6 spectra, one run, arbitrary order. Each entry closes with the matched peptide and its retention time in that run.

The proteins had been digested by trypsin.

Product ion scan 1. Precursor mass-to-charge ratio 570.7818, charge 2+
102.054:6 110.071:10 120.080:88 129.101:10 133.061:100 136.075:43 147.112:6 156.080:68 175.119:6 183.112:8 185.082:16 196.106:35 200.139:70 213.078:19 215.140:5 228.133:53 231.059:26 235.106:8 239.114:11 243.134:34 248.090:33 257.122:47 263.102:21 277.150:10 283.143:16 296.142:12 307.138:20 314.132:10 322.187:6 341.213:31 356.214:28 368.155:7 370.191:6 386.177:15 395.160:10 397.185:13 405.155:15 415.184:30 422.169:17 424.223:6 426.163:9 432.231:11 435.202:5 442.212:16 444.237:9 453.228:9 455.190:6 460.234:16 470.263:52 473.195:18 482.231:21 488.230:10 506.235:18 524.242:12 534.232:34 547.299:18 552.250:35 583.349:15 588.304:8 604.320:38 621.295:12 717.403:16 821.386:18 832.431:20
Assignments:
133.06  y1
248.09  y2
395.16  y3
228.13  b2
341.21  b3
470.26  b4
583.35  b5
231.06  y2-17
453.23  b4-17
200.14  a2
424.22  LYF internal
102.05  E immonium
120.08  F immonium
136.08  Y immonium
Proposed sequence: NIIELYFDN
Conf.: very high
Recorded at 68.0 min

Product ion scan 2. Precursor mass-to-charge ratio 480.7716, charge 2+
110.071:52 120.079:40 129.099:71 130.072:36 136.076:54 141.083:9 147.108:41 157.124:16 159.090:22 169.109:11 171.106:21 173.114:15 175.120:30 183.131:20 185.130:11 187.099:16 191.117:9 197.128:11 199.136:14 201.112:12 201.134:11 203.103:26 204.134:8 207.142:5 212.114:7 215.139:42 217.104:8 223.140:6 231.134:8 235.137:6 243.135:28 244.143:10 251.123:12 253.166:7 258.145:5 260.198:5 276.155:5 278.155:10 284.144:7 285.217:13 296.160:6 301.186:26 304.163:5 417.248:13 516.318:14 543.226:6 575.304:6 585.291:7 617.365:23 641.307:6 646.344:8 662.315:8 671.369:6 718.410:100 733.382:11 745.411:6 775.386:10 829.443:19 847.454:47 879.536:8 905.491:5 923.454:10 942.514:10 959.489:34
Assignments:
175.12  y1
304.16  y2
417.25  y3
516.32  y4
617.37  y5
718.41  y6
847.45  y7
243.14  b2
829.44  y7-18
215.14  a2
Proposed sequence: IETTVIER
Conf.: very high
Recorded at 9.2 min

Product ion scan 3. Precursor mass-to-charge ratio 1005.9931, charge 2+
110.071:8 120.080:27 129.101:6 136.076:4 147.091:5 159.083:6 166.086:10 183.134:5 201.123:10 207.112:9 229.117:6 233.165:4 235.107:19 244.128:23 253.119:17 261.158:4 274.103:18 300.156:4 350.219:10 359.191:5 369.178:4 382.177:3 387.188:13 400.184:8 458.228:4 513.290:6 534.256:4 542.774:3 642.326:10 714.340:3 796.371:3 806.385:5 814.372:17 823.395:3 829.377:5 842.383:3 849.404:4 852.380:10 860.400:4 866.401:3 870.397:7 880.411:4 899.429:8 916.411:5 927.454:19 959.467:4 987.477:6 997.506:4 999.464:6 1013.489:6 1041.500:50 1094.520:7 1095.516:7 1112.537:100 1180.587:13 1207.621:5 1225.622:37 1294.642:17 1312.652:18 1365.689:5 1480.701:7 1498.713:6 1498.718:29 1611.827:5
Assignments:
166.09  y1
253.12  y2
400.18  y3
1498.71  y14
350.22  b3
513.29  b4
642.33  b5
814.37  b7
927.45  b8
1041.50  b9
1112.54  b10
1225.62  b11
1312.65  b12
1498.72  b14
235.11  y2-18
382.18  y3-18
1180.59  y11-17
796.37  b7-18
1094.52  b10-18
1095.52  b10-17
1207.62  b11-18
1294.64  b12-18
1365.69  b13-18
1480.70  b14-18
201.12  LS internal
229.12  DL internal
233.17  IF-28 internal
261.16  IF internal
274.10  SAD internal
300.16  ADI internal
387.19  LSAD internal
110.07  H immonium
120.08  F immonium
136.08  Y immonium
Proposed sequence: LVHYEGDLNALSADIFSF
Conf.: very high
Recorded at 82.0 min

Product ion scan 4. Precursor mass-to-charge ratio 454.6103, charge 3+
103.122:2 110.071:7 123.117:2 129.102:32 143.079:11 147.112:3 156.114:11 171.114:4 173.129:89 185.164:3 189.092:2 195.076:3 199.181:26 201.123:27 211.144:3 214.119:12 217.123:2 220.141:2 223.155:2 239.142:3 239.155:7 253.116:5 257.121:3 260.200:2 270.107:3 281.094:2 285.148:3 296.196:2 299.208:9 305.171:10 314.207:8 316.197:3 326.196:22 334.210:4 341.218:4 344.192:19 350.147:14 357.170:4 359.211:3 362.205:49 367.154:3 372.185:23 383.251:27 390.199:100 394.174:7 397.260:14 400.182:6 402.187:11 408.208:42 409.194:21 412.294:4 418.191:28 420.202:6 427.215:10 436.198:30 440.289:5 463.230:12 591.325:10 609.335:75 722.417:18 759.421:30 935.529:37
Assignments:
147.11  y1
260.20  y2
397.26  y3
609.34  y5
305.17  y5^2+
722.42  y6
935.53  y9
201.12  b2
314.21  b3
129.10  y1-18
591.33  y5-18
296.20  b3-18
173.13  a2
214.12  GGV internal
341.22  LLGG internal
350.15  PDH internal
463.23  IPDH internal
110.07  H immonium
Proposed sequence: SILLGGVIPDHLK
Conf.: very high
Recorded at 46.0 min

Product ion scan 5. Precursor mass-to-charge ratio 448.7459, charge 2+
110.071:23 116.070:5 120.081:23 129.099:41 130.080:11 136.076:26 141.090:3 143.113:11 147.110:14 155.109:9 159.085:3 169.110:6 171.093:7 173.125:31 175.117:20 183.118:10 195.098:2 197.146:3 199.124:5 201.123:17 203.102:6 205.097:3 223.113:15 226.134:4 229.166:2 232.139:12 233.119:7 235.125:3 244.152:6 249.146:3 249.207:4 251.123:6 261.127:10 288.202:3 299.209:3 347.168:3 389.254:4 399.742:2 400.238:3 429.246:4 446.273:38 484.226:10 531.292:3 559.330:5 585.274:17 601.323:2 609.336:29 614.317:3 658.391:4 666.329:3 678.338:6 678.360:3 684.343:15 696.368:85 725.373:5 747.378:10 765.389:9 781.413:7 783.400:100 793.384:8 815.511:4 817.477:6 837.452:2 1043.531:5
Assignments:
175.12  y1
288.20  y2
389.25  y3
446.27  y4
609.34  y5
696.37  y6
783.40  y7
201.12  b2
429.25  y4-17
678.36  y6-18
765.39  y7-18
136.08  Y immonium
Proposed sequence: LSSYGTIR
Conf.: very high
Recorded at 7.4 min

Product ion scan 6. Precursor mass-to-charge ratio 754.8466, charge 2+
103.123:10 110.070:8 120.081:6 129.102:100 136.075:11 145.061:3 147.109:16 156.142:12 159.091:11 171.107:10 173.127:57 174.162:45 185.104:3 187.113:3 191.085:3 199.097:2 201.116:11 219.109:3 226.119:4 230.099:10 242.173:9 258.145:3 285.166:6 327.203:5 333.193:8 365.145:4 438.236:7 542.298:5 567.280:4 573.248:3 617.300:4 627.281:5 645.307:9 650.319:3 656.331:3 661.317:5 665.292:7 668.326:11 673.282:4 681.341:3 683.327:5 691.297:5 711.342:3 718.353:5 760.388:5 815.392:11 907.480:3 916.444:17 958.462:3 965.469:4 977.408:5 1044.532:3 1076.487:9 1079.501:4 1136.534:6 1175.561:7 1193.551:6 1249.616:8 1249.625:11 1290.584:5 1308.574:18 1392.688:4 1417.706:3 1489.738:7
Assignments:
438.24  y3
567.28  y4
668.33  y5
815.39  y6
916.44  y7
1079.50  y8
1136.53  y9
1193.55  y10
1308.57  y11
711.34  y12^2+
129.10  y1-18
258.15  y2-17
650.32  y5-18
1290.58  y11-18
173.13  a2
120.08  F immonium
136.08  Y immonium
Proposed sequence: SLDGGYTFTEYQK
Conf.: very high
Recorded at 27.3 min